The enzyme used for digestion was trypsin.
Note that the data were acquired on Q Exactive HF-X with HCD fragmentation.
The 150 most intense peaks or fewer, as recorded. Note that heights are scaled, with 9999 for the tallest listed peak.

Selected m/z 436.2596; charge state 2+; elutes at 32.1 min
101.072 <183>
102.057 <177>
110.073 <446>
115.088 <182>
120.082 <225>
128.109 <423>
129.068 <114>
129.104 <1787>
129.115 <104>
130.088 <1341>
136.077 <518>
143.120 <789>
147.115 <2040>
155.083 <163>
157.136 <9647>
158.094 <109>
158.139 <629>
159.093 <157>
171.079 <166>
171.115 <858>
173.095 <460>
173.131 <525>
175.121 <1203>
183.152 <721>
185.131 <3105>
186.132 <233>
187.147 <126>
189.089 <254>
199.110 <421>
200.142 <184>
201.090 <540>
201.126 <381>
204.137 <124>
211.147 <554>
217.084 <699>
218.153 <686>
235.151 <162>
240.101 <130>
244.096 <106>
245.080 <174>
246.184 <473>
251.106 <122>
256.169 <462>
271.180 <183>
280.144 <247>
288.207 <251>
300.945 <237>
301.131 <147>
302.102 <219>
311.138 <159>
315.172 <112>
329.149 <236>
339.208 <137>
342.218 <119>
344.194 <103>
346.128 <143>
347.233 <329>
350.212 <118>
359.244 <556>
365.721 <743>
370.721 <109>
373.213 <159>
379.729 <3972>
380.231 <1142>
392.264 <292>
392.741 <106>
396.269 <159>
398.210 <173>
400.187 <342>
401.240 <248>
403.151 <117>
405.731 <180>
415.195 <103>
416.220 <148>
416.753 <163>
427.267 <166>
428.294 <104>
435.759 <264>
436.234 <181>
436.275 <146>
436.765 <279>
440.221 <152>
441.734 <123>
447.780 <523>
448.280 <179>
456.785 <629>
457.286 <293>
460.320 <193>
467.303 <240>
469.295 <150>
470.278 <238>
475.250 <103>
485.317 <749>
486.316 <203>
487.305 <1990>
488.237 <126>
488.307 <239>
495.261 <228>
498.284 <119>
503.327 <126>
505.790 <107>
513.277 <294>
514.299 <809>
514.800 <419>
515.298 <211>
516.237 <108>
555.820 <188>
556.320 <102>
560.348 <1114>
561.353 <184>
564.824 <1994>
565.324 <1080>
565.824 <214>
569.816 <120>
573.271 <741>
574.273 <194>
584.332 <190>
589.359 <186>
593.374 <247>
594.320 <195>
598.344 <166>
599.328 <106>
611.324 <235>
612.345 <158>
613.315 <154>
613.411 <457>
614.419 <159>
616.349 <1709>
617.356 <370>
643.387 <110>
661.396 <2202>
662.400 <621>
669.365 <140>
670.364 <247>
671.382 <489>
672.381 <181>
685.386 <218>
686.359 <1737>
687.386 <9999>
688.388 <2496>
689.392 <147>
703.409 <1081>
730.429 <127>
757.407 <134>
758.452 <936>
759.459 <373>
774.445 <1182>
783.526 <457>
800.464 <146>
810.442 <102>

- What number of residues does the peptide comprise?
  Residue count: 8.

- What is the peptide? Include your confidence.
  AIAEQALR
Certainty: 0.99

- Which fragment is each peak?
  101.072 Q immonium
102.057 E immonium
129.115 R immonium
157.136 a(2)
158.094 y(1)-NH3
158.139 a(2) iso1
173.095 internal AE-CO
175.121 y(1)
185.131 b(2)
186.132 b(2) iso1
201.090 internal AE
256.169 b(3)
271.180 y(2)-NH3
288.207 y(2)
311.138 internal AEQ-H2O
329.149 internal AEQ
342.218 y(3)-NH3
344.194 y(6)^2
359.244 y(3)
400.187 internal AEQA
469.295 y(4)-H2O
470.278 y(4)-NH3
487.305 y(4)
488.307 y(4) iso1
495.261 b(5)-H2O
513.277 b(5)
598.344 y(5)-H2O
599.328 y(5)-NH3
616.349 y(5)
617.356 y(5) iso1
670.364 y(6)-NH3
687.386 y(6)
688.388 y(6) iso1
689.392 y(6) iso2

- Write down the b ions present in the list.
  b2, b3 and b5.

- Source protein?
  Glutamine--fructose-6-phosphate aminotransferase [isomerizing] (C122C_1809, A0ABM9UYD8, Leuconostoc gasicomitatum), residues 452 to 459 (shared; other genes: 1).

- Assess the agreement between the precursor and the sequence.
  From the calculated m/z, 436.2534, an error of +14.1 ppm follows.

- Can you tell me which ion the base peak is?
  The ion y(6) gives the peak at m/z 687.386; it corresponds to the last 6 residues (AEQALR), charge 1+.